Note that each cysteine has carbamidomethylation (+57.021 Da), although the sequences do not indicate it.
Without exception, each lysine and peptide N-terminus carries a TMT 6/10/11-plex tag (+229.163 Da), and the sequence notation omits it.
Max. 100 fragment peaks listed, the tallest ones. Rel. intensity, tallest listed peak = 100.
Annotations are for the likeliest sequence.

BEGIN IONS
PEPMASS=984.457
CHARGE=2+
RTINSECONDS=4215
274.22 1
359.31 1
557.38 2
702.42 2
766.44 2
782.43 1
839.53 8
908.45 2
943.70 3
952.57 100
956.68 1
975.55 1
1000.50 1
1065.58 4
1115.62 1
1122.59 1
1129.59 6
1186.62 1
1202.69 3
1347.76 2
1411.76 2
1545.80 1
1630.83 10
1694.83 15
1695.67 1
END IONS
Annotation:
274.22,y2 +VR
557.38,y5 +PAD
839.53,y8 +GPQ
1202.69,y11 +SFE
359.31,b1 +E
766.44,b4 +MM(+15.99)E
1000.50,b6 +SF
1129.59,b7 +E
1186.62,b8 +G
1411.76,b10 +PQ
1694.83,b13 +PAD
1695.67,b13 isotope
Sequences that fit:
- EMM(+15.99)ESFEGPQPADVR (weak)
- EM(+15.99)MESFEGPQPADVR (weak)
Neutral mass: 1966.899 Da

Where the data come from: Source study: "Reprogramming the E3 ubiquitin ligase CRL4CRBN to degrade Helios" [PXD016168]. In terms of species, the sample is from Homo sapiens. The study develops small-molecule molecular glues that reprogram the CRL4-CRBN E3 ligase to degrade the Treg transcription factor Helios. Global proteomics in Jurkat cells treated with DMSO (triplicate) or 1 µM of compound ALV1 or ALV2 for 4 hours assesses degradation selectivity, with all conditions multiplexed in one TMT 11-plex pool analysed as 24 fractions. Sample conditions: run type: fraction series; strain: Jurkat; material: cells; health: T-cell acute lymphoblastic leukemia cell line; time: 4 hours; tmt channels: vehicle (DMSO) x3, ALV1 1 µM, ALV2 1 µM; fraction: 18. Protease for the digest: trypsin. Fragmentation by CID; spectra measured on Orbitrap Fusion Lumos. Fragments were measured at unit resolution, so match them within 0.5 m/z.